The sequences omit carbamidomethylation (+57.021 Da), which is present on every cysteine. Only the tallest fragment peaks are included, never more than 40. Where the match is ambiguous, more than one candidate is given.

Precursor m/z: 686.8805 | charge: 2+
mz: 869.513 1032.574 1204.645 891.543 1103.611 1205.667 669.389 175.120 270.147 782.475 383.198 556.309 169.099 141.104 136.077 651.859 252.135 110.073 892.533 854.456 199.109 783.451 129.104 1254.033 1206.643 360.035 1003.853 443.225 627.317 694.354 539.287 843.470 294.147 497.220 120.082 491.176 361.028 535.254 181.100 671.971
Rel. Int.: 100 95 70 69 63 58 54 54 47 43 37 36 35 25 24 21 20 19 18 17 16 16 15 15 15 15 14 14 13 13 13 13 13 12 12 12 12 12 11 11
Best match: APTAYSLLIMHR
Probability: 99%
PTMs: none
Elemental formula: C62H101N17O16S
Explained intensity: 63%
Cleavages seen: 9 of 11
From protein: Amidophosphoribosyltransferase (PPAT, Q06203)
Position in protein: 180-191
Species: Homo sapiens
Order not shown by the fragments: A1-P2, M10-H11
Fragment assignments:
m/z 110.073: imm. H
m/z 136.077: imm. Y
m/z 141.104: a2
m/z 169.099: b2
m/z 175.120: y1
m/z 181.100: internal PT-H2O
m/z 199.109: internal PT
m/z 252.135: b3-H2O
m/z 270.147: b3
m/z 443.225: y3
m/z 539.287: y4-NH3
m/z 556.309: y4
m/z 669.389: y5
m/z 782.475: y6
m/z 869.513: y7
m/z 1032.574: y8
m/z 1103.611: y9
m/z 1204.645: y10

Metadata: Source species: Homo sapiens. Fragmented using HCD.